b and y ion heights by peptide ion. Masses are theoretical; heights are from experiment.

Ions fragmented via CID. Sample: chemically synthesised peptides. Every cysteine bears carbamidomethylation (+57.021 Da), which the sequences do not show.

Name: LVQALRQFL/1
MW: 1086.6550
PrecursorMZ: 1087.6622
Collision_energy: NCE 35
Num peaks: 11
341.218 5 b3
412.255 10 b4
525.340 7 b5
563.330 9 y4
676.414 6 y5
681.441 44 b6
747.451 9 y6
809.499 14 b7
875.510 3 y7
956.568 22 b8
974.578 100 y8

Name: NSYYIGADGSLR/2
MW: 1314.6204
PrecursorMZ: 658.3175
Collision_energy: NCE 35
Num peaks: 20
202.082 2 b2
288.203 2 y2
365.146 28 b3
375.235 2 y3
432.257 10 y4
528.209 27 b4
547.283 15 y5
557.780 11 y10++
601.296 3 y11++
618.321 13 y6
641.293 32 b5
675.342 100 y7
698.314 4 b6
769.352 5 b7
788.426 58 y8
884.378 5 b8
941.400 2 b9
951.489 55 y9
1028.432 1 b10
1114.553 18 y10

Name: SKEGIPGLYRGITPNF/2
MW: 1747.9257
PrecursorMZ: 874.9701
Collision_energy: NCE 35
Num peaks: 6
377.182 50 y3
792.431 100 b15++
967.500 50 y8
1234.658 50 y11
1271.711 50 b12
1372.758 75 b13

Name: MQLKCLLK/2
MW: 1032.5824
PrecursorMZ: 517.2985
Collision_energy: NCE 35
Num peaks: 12
147.113 2 y1
260.106 34 b2
373.190 16 b3
387.704 5 b6++
444.246 6 b7++
451.778 11 y7++
501.285 4 b4
533.312 17 y4
661.316 35 b5
774.400 100 b6
887.484 30 b7
902.549 9 y7